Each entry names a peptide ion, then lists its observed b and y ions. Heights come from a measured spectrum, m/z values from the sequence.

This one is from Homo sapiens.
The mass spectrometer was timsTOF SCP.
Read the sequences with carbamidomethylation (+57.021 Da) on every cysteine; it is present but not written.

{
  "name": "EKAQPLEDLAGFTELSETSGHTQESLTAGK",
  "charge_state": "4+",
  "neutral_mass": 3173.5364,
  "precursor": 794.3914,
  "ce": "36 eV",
  "data": {"1316.644": [30, "y13"], "1095.568": [45, "b10"], "1040.495": [44, "y20++"], "1011.984": [13, "y19++"], "938.450": [23, "y18++"], "934.484": [23, "y9"], "911.447": [23, "b8"], "887.926": [100, "y17++"], "833.436": [28, "y8"], "823.405": [51, "y16++"], "796.420": [36, "b7"], "766.863": [35, "y15++"], "723.347": [50, "y14++"], "705.378": [34, "y7"], "700.856": [75, "b13++"], "658.826": [29, "y13++"], "650.333": [41, "b12++"], "608.302": [68, "y12++"], "576.798": [56, "b11++"], "536.275": [35, "y10++"], "457.241": [84, "b4"], "456.227": [70, "b8++"], "398.714": [56, "b7++"], "376.219": [41, "y4"], "329.182": [55, "b3"]}
}

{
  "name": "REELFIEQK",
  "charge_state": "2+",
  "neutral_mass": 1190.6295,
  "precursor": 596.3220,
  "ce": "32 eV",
  "data": {"1045.531": [48, "b8"], "917.473": [54, "b7"], "788.430": [32, "b6"], "777.451": [52, "y6"], "675.346": [76, "b5"], "528.278": [38, "b4"], "517.298": [44, "y4"], "415.194": [76, "b3"], "404.214": [100, "y3"]}
}

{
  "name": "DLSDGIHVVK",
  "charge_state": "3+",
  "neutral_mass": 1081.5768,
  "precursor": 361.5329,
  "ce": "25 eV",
  "data": {"767.441": [30, "y7"], "652.414": [61, "y6"], "482.309": [63, "y4"], "427.740": [83, "y8++"], "384.224": [100, "y7++"], "345.250": [65, "y3"], "326.711": [99, "y6++"], "246.181": [38, "y2"]}
}

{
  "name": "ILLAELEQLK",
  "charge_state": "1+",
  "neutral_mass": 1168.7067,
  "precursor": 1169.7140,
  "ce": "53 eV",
  "data": {"1056.630": [88, "y9"], "910.524": [44, "b8"], "782.466": [69, "b7"], "759.425": [100, "y6"], "630.382": [79, "y5"], "540.339": [66, "b5"], "388.255": [21, "y3"], "147.113": [9, "y1"]}
}

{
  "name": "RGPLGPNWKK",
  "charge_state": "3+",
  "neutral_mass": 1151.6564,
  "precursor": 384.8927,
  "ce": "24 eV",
  "data": {"842.488": [15, "y7"], "729.404": [62, "y6"], "692.384": [45, "b7"], "672.383": [26, "y5"], "575.330": [52, "y4"], "481.288": [100, "b5"], "461.287": [69, "y3"], "424.267": [57, "b4"], "365.206": [75, "y6++"], "336.695": [70, "y5++"], "311.183": [53, "b3"], "275.208": [41, "y2"]}
}

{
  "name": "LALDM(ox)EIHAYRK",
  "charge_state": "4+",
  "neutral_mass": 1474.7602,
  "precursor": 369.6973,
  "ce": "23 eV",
  "data": {"787.457": [52, "y6"], "674.373": [25, "y5"], "537.314": [63, "y4"], "466.277": [55, "y3"], "458.754": [100, "y7++"], "269.161": [62, "y4++"]}
}

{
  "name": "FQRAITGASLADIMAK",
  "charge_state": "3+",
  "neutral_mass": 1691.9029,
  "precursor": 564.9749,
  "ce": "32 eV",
  "data": {"774.426": [100, "b7"], "717.404": [49, "b6"], "648.339": [52, "y6"], "616.357": [57, "b5"], "616.325": [32, "b12++"], "577.301": [51, "y5"], "503.272": [63, "b4"], "462.274": [70, "y4"]}
}

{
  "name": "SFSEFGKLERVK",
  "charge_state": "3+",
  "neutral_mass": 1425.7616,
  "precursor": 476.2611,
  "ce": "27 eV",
  "data": {"976.594": [40, "y8"], "829.525": [28, "y7"], "644.409": [62, "y5"], "596.838": [66, "y10++"], "553.322": [54, "y9++"], "531.325": [26, "y4"], "488.801": [100, "y8++"], "451.182": [31, "b4"], "415.266": [86, "y7++"]}
}